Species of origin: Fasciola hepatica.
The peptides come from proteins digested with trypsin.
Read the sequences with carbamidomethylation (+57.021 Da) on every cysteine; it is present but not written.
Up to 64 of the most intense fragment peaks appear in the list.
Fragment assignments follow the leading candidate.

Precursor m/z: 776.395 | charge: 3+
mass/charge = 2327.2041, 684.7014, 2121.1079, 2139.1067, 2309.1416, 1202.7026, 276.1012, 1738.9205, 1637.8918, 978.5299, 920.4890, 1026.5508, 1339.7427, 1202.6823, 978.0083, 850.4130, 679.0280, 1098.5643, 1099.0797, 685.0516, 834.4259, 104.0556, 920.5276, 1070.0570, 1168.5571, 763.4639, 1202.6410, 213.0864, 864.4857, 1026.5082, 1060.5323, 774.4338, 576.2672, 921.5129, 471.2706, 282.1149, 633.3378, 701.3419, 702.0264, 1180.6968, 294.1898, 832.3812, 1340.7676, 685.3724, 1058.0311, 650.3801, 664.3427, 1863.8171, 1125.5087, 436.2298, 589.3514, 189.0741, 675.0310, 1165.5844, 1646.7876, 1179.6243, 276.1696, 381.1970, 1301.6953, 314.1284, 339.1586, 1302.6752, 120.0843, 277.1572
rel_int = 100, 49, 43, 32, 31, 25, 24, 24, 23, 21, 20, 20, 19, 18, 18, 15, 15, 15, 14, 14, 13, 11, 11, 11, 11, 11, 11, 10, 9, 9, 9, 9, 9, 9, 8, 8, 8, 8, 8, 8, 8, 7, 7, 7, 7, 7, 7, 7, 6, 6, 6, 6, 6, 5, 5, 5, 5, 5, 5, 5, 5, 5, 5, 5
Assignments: 104.0556 (imm. M); 276.1012 (b3); 276.1696 (y2-18); 277.1572 (y2-17); 436.2298 (internal-AQVH); 684.7014 (y18^3); 864.4857 (y7); 920.4890 (y16^2); 978.0083 (y17^2); 1026.5508 (y18^2); 1070.0570 (y19^2); 1098.5643 (y20^2); 1125.5087 (b11); 1202.6823 (y10); 1339.7427 (y11); 1637.8918 (y14); 1738.9205 (y15); 2121.1079 (y19-18); 2139.1067 (y19)
Best hit: MGSPDTTAQVHPQLLTNELFK
Reliability: almost certain
Elemental formula: C102H163N27O33S
Intensity explained: 41%
Cleavages seen: 10 of 20
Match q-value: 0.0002
Protein: FAD dependent oxidoreductase (D915_008922, A0A4E0QTE3)
Location: 115-135
Taxon: Fasciola hepatica